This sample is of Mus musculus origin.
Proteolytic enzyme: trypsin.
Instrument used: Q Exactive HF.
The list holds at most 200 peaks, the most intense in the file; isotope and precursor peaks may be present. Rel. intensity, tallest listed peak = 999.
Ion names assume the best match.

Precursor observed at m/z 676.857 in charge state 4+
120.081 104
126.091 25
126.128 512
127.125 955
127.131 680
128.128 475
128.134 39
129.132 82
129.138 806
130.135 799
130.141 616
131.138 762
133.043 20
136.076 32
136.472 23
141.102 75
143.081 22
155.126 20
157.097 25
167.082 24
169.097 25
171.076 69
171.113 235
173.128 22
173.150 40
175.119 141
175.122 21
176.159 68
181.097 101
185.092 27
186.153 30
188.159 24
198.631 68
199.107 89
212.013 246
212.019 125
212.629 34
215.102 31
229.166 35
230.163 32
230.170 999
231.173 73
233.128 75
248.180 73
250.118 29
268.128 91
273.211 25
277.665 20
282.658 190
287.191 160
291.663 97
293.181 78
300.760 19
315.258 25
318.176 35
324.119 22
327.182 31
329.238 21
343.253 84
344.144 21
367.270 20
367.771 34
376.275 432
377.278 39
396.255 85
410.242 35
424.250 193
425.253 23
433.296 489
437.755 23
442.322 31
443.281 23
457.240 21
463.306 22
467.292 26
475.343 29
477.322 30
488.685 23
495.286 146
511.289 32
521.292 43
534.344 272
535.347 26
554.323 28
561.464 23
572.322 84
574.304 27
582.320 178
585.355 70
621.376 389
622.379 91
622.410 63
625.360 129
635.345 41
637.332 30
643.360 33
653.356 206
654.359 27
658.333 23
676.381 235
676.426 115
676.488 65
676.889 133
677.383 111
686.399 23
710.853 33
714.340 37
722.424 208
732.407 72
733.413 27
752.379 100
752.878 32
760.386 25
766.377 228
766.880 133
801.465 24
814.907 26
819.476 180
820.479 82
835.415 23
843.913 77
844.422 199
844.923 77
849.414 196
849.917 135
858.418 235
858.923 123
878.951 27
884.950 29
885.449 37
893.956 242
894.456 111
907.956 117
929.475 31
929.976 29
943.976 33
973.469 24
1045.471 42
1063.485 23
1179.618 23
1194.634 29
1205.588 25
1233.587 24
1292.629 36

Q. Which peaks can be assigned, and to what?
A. 120.081 Imm-F, 126.128 reporter ion, 127.125 reporter ion, 127.131 reporter ion, 128.128 reporter ion, 128.134 reporter ion, 129.132 reporter ion, 129.138 reporter ion, 130.135 reporter ion, 130.141 reporter ion, 131.138 reporter ion, 136.076 Imm-Y, 141.102 int AP-CO, 157.097 int PS-CO, 167.082 int PS-H2O, 169.097 int AP, 171.113 int VA, 181.097 int PT-H2O, 185.092 int PS, 199.107 int PT, 212.629 b2++, 230.170 cleaved tag, 231.173 cleaved tag isotope, 282.658 b4-H2O++, 287.191 b1+, 291.663 b4++, 318.176 b5-H2O++, 327.182 b5++, 376.275 y1+, 377.278 y1+ isotope, 396.255 a2+, 410.242 y6++, 424.250 b2+, 425.253 b2+ isotope, 433.296 y2+, 457.240 b7++, 467.292 a3+, 495.286 b3+, 534.344 y3+, 535.347 y3+ isotope, 554.323 a4+, 582.320 b4+, 621.376 y4+, 622.379 y4+ isotope, 625.360 a5+, 635.345 b5-H2O+, 637.332 b10++, 653.356 b5+, 654.359 b5+ isotope, 722.424 y5+, 766.377 b12++, 766.880 b12++ isotope, 801.465 y6-H2O+, 814.907 b13++, 819.476 y6+, 820.479 y6+ isotope, 849.414 b14-H2O++, 849.917 b14-H2O++ isotope, 858.418 b14++, 858.923 b14++ isotope, 907.956 b15++

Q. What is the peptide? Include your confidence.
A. (tmt)-GHASAPYFGREEPSVAPTSTGK(tmt)
Chance of being right: 99%
Not ruled out: none found

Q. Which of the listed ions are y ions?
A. y1, y2, y3, y4, y5 and y6.

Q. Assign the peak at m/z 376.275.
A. Ion: y1+. m/z: 376.275. Corresponds to the last residue (K), charge 1+.

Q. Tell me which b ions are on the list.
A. b1, b2, b3, b4, b5, b7, b10, b12, b13, b14 and b15.

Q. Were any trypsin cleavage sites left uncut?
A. 1; cleavage was missed after R10.